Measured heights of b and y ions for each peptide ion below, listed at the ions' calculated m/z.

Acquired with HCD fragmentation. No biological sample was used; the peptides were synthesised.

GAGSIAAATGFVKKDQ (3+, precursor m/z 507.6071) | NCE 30
129.066 270 b2
147.076 80 y1
186.087 100 b3
262.103 50 y2
273.119 120 b4
382.719 20 y6++
386.203 20 b5
390.198 90 y3
411.229 70 y7++
461.753 160 y8++
497.272 230 y9++
518.293 120 y4
532.790 410 y10++
568.309 999 y11++
617.362 80 y5
624.851 270 y12++
668.367 100 y13++
687.872 100 b15++
696.878 410 y14++
764.430 50 y6
821.452 160 y7
922.499 130 y8
993.536 90 y9
1064.573 70 y10
1135.611 30 y11

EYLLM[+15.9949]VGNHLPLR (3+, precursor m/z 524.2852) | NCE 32
175.119 290 y1
288.203 30 y2
293.113 200 b2
318.203 110 y5++
375.224 60 y6++
385.256 939 y3
403.735 350 y7++
406.197 30 b3
453.269 559 y8++
498.340 330 y4
519.281 40 b4
526.787 999 y9++
583.329 889 y10++
635.399 150 y5
639.871 350 y11++
721.403 30 y12++
749.442 90 y6
806.463 509 y7
905.532 280 y8
1052.567 50 y9

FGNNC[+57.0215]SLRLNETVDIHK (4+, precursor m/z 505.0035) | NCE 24
147.113 143 y1
205.097 285 b2
256.645 143 y4++
284.172 71 y2
306.179 143 y5++
356.703 143 y6++
397.256 143 y3
433.183 71 b4
512.283 999 y4
528.944 71 y13+++
566.958 285 y14+++
588.783 285 b10++
604.972 500 y15+++
611.351 714 y5
612.838 71 y10++
623.979 785 y16+++
624.300 999 b16+++
653.304 571 b11++
669.380 143 y11++
703.828 285 b12++
712.399 214 y6
712.896 357 y12++
792.912 143 y13++
841.441 71 y7
849.933 143 y14++

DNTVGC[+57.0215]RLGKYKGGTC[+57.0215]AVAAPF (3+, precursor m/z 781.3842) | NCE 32
166.086 20 y1
230.077 60 b2
263.139 999 y2
331.125 60 b3
334.176 70 y3
803.346 20 b7
804.402 20 b15++
916.431 20 b8
919.935 90 b17++
969.470 80 b18++
973.452 20 b9
1004.988 130 b19++
1040.507 280 b20++
1101.547 20 b10

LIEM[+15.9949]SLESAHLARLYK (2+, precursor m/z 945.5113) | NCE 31
147.113 200 y1
227.175 599 b2
356.218 400 b3
590.285 200 b5
650.398 599 y5
694.388 200 y12++
734.385 400 b13++
763.482 599 y6
767.906 400 y13++
832.412 799 b7
888.969 200 y15++
900.541 799 y7
971.578 400 y8
1058.611 999 y9
1187.653 999 y10
1300.737 599 y11
1387.769 599 y12

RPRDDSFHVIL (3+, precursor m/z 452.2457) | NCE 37
132.102 110 y1
245.186 70 y2
254.161 20 b2
263.148 50 b4++
320.662 170 b5++
364.178 120 b6++
437.712 450 b7++
506.241 999 b8++
525.289 40 b4
555.776 50 b9++
640.316 30 b5
874.417 110 b7
1011.476 10 b8

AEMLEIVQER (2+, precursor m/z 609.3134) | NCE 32
175.119 140 y1
201.087 729 b2
304.162 50 y2
332.127 300 b3
432.220 200 y3
445.212 50 b4
531.289 450 y4
574.254 50 b5
644.373 589 y5
687.338 20 b6
773.415 999 y6
886.499 549 y7
1017.540 380 y8

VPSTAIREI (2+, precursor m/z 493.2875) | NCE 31
132.102 30 y1
197.128 120 b2
284.160 20 b3
417.246 60 y3
443.753 769 y8++
530.330 140 y4
601.367 240 y5
702.414 420 y6
789.446 999 y7
886.499 320 y8

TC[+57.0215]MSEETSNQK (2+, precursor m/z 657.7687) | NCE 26
147.113 40 y1
262.086 749 b2
393.126 130 b3
476.246 60 y4
480.158 30 b4
577.294 130 y5
607.245 200 y10++
706.337 140 y6
835.379 180 y7
839.291 30 b7
922.411 729 y8
1053.452 999 y9

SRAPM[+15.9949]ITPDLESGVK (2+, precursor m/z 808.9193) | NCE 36
147.113 999 y1
244.140 220 b2
246.181 320 y2
303.203 440 y3
315.178 160 b3
387.202 260 b7++
390.235 909 y4
493.242 80 b9++
519.277 160 y5
549.784 100 b10++
559.266 120 b5
632.361 370 y6
672.350 160 b6
686.332 50 b13++
773.397 529 b7
844.441 539 y8
945.489 220 y9
985.477 579 b9
1058.573 90 y10
1098.561 170 b10
1227.604 150 b11
1371.657 240 b13